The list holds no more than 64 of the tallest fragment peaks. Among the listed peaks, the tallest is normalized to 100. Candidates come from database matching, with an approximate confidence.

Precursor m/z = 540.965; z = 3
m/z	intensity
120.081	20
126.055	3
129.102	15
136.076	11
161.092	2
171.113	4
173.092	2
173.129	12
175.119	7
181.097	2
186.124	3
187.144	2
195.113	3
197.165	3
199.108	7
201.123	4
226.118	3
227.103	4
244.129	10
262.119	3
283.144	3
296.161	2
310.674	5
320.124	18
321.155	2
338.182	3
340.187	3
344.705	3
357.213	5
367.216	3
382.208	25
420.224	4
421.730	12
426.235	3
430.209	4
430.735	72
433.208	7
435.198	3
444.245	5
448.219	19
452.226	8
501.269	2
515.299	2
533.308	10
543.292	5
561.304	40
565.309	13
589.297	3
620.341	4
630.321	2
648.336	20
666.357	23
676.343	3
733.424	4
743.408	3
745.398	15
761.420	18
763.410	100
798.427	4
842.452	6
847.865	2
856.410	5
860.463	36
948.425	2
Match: SIKDGFLPPTINYR
Estimated confidence: 0.99
Chemical formula: C75H117N19O21
Intensity explained: 79%
From protein: 3-oxoacyl-[acyl-carrier-protein] synthase 2 (Cthe_0932, A3DDY7)
Position in protein: 355-368
Taxon: Acetivibrio thermocellus
Residues the ladder does not order: S1-I2, K3-D4
Ion assignments: 120.08 [immonium F], 136.08 [immonium Y], 171.11 [internal PT-CO], 173.13 [a2+], 175.12 [y1+], 181.10 [internal PT-H2O], 195.11 [internal PP], 199.11 [internal PT], 201.12 [b2+], 244.13 [internal KD], 296.16 [internal PPT], 320.12 [internal DGF], 321.16 [y2-NH3+], 338.18 [y2+], 357.21 [internal IKD], 382.21 [y6++], 421.73 [y7-H2O++], 426.24 [b4-H2O+], 430.74 [y7++], 433.21 [internal DGFL], 435.20 [y3-NH3+], 444.25 [b4+], 448.22 [internal KDGF], 452.23 [y3+], 501.27 [b5+], 565.31 [y4+], 589.30 [internal PTINY], 620.34 [a6+], 630.32 [b6-H2O+], 648.34 [b6+], 666.36 [y5+], 733.42 [a7+], 743.41 [b7-H2O+], 745.40 [y6-H2O+], 761.42 [b7+], 763.41 [y6+], 842.45 [y7-H2O+], 860.46 [y7+]

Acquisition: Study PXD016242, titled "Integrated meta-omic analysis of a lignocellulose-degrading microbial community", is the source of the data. Sample conditions: organism: SEM1b microbial consortium (Ruminiclostridium thermocellum, Coprothermobacter proteolyticus, Methanothermobacter thermautotrophicus and others); material: cells from culture; medium: spruce cellulose medium; time: 38 h. Protease used: trypsin. For these measurements the instrument was Q Exactive and fragmentation was done by HCD.